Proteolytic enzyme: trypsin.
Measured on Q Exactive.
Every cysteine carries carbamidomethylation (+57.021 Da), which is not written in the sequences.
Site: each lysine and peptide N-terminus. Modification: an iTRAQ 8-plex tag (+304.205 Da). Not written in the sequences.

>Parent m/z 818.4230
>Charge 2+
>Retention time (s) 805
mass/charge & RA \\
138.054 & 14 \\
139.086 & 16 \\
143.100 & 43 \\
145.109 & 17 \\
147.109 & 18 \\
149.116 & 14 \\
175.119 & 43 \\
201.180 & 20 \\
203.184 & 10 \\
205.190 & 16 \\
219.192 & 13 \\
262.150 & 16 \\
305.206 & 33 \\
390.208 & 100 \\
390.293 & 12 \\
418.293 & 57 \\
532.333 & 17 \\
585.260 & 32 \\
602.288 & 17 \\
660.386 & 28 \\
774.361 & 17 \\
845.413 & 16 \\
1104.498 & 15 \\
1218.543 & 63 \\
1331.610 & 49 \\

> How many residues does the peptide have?
Number of residues: 12.

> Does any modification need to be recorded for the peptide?
No modifications to list.

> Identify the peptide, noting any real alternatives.
#1 INQMATAPDSQR [0.99]

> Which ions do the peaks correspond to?
y1 (175.119); y3 (390.208); a1 (390.293); b1 (418.293); b2 (532.333); y5-NH3 (585.260); y5 (602.288); b3 (660.386); y7 (774.361); y8 (845.413); y10 (1104.498); y11 (1218.543)